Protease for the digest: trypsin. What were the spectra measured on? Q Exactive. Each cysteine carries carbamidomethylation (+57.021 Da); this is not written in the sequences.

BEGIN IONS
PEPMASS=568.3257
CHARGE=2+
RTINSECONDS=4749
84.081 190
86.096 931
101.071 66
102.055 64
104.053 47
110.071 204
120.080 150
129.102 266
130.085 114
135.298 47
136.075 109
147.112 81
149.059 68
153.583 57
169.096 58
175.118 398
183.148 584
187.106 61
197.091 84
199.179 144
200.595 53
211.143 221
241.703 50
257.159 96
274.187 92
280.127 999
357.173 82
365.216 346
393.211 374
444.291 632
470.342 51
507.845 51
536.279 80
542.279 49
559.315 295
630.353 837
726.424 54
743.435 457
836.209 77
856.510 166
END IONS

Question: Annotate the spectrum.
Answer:
280.127,b3
86.096,imm L/I
630.353,y6
444.291,y4
183.148,int(PL-CO)
743.435,y7
175.118,y1
393.211,b4
365.216,a4
559.315,y5
211.143,int(PL)
856.510,y8
257.159,y2-NH3
274.187,y2
357.173,int(LADG)
101.071,imm Q
169.096,int(AP)

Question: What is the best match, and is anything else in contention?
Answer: (-17.03)-QAPLLADGIVR (confident)

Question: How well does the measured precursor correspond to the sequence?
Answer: Computed m/z 568.3271, giving -2.5 ppm error.